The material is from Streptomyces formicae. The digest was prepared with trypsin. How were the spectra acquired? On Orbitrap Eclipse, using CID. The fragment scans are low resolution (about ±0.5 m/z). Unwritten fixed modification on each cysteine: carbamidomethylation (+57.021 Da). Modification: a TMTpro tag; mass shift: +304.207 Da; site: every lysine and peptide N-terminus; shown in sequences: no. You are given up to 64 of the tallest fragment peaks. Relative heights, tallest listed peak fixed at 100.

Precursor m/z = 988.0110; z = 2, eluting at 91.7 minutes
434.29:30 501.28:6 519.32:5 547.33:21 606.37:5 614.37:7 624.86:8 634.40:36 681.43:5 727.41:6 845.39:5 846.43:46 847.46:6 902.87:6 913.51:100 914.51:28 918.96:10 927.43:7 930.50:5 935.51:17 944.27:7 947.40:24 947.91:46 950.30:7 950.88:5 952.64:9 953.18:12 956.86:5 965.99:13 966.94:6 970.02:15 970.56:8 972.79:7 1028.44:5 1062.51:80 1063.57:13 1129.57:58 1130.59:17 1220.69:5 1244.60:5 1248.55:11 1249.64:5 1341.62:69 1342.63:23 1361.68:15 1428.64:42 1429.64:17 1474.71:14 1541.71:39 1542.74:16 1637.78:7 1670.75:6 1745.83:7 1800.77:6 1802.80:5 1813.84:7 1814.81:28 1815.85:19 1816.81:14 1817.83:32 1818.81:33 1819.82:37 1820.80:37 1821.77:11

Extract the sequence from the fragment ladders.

Precursor m/z 988.0110, charge 2+, neutral mass 1974.007 Da.

Stepping through the y ions from the C-terminus, beginning from water plus a proton (19.018):
y(n) 501.28: +482.26 = a gap that this step does not resolve
y(n) 614.37: +113.09 = L/I
y(n) 727.41: +113.04 = L/I
y(n) 913.51: +186.10 = W
y(n) 1028.44: +114.93 = D
y(n) 1129.57: +101.13 = T
y(n) 1244.60: +115.03 = D
y(n) 1341.62: +97.02 = P
y(n) 1428.64: +87.02 = S
y(n) 1541.71: +113.07 = L/I
Beyond the last y ion, up to the whole peptide (MH+): 433.30 = E with the terminal +304.21

In the b series, reading runs from the N-terminus and begins at a proton (1.007):
b1 434.29: +433.28 = E with the terminal +304.21
b2 547.33: +113.04 = L/I
b3 634.40: +87.07 = S
b5 846.43: +212.03 = a gap (could be D + P, or L/I + V, in either order)
b6 947.40: +100.97 = T
b7 1062.51: +115.11 = D
b8 1248.55: +186.04 = W
b9 1361.68: +113.13 = L/I
b10 1474.71: +113.03 = L/I
b11 1637.78: +163.07 = Y
b12 1800.77: +162.99 = Y
From the last b ion up to MH+ less water: 156.23 = R

Matched to ELSPDTDWILYYR, 1974.006 Da calc. Telling L from I takes more than these masses.

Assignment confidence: 99%
Explained peaks: b1 (434.29) | y3 (501.28) | a2 (519.32) | b2 (547.33) | a3 (606.37) | y4 (614.37) | b3 (634.40) | y5 (727.41) | b5 (846.43) | b5 isotope (847.46) | y6 (913.51) | y6 isotope (914.51) | b6-NH3 (930.50) | b6 (947.40) | y7 (1028.44) | b7 (1062.51) | b7 isotope (1063.57) | y8 (1129.57) | y8 isotope (1130.59) | a8 (1220.69) | y9 (1244.60) | b8 (1248.55) | b8 isotope (1249.64) | y10 (1341.62) | y10 isotope (1342.63) | b9 (1361.68) | y11 (1428.64) | y11 isotope (1429.64) | b10 (1474.71) | y12 (1541.71) | y12 isotope (1542.74) | b11 (1637.78) | b12 (1800.77)